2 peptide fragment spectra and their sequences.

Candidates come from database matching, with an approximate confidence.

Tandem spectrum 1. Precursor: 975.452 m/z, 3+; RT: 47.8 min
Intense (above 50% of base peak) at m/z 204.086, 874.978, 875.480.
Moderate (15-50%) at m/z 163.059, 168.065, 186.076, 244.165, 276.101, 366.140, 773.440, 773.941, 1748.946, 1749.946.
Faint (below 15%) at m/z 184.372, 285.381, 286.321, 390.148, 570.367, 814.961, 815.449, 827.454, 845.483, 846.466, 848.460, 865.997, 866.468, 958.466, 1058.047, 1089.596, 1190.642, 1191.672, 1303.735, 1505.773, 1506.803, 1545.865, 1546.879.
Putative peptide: KN(HexNAc2Hex6)LTLMATTSQLPK (90%)
Peaks accounted for:
244.17 y2
845.48 y8
1089.60 y10
1190.64 y11
1303.74 y12
570.37 b5
827.45 y8-H2O
168.07 HexNAc-2H2O
186.08 HexNAc-H2O
204.09 HexNAc
366.14 HexHexNAc
773.44 Y0++
874.98 Y1++
1545.87 Y0
1748.95 Y1
773.94 Y0++ 13C
875.48 Y1++ 13C
1546.88 Y0 13C
1749.95 Y1 13C

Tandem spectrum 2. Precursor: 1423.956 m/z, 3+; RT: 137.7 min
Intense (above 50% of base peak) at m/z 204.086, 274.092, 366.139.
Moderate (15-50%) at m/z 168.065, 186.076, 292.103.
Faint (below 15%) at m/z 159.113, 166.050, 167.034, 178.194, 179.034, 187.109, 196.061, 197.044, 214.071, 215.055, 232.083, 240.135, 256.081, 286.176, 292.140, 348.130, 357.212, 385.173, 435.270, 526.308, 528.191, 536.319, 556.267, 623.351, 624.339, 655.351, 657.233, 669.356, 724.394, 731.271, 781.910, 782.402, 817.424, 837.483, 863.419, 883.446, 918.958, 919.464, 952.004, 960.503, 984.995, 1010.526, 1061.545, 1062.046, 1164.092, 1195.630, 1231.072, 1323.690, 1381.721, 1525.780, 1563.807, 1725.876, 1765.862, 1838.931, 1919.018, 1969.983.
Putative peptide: SVVAPATDGGLNLTSTFLR plus an N-glycan near 2351 Da; its composition is open (90%)
Peaks accounted for:
435.27 y3
536.32 y4
623.35 y5
724.39 y6
837.48 y7
781.91 y15++
817.42 y16++
187.11 b2
286.18 b3
357.21 b4
1195.63 b13
159.11 a2
168.07 HexNAc-2H2O
186.08 HexNAc-H2O
204.09 HexNAc
274.09 NeuAc-H2O
292.10 NeuAc
366.14 HexHexNAc
528.19 Hex2HexNAc
657.23 HexHexNAcNeuAc
1061.55 Y1++
1919.02 Y0
240.14 internal APA
385.17 internal PATD
1062.05 Y1++ 13C

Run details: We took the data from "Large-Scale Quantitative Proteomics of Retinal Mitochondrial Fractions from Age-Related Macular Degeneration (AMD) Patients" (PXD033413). Biological source: Homo sapiens. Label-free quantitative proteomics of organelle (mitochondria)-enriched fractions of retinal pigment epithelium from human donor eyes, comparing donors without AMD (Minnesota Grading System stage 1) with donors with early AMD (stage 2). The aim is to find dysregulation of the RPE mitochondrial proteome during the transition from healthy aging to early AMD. Recorded for this sample: material: retinal pigment epithelium, organelle-enriched fraction; clinical group: early AMD (Minnesota Grading System stage 2). The proteins underwent trypsin digestion. For these measurements the instrument was Orbitrap Fusion Lumos.